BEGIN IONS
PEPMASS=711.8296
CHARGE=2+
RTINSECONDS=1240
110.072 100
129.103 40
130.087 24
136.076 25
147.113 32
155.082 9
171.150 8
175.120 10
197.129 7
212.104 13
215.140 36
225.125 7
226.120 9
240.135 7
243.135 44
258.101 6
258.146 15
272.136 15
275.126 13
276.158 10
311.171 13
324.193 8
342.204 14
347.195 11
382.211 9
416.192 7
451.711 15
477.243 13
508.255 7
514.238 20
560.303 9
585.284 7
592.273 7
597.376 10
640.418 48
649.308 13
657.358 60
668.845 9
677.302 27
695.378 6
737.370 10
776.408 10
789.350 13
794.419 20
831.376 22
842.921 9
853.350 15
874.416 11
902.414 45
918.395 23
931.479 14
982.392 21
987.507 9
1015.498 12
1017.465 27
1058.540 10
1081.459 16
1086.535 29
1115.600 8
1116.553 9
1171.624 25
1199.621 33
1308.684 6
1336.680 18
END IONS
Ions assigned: 175.12 is y1+ +R, 477.24 is y4+ +SSQ, 592.27 is y5+ +D, 853.35 is y7+ +NM(ox), 982.39 is y8+ +E, 1081.46 is y9+ +V, 243.14 is b2+ +EL, 342.20 is b3+ +V, 789.35 is y7-CH4SO+, 918.40 is y8-CH4SO+, 1017.47 is y9-CH4SO+, 225.13 is b2-H2O+, 324.19 is b3-H2O+, 215.14 is a2+
Candidates, best first:
#1 ELVVENM(ox)DSSQR 99%
Theoretical neutral mass: 1421.6457 Da | Explained intensity: 22% | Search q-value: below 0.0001
Probably co-isolated: RDQNYPGAIAIHHPNVAEK (3+), giving 147.11 is y1+, 272.14 is b2+, 276.16 is y2+, 347.20 is y3+, 514.24 is b4+, 560.30 is y5+, 657.36 is y6+, 677.30 is b5+, 794.42 is y7+, 831.38 is b7+, 902.41 is b8+, 931.48 is y8+, 1015.50 is b9+, 1086.54 is b10+, 1115.60 is y10+, 1199.62 is b11+, 1336.68 is b12+

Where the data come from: The peptides result from digestion with trypsin. The method of fragmentation was HCD.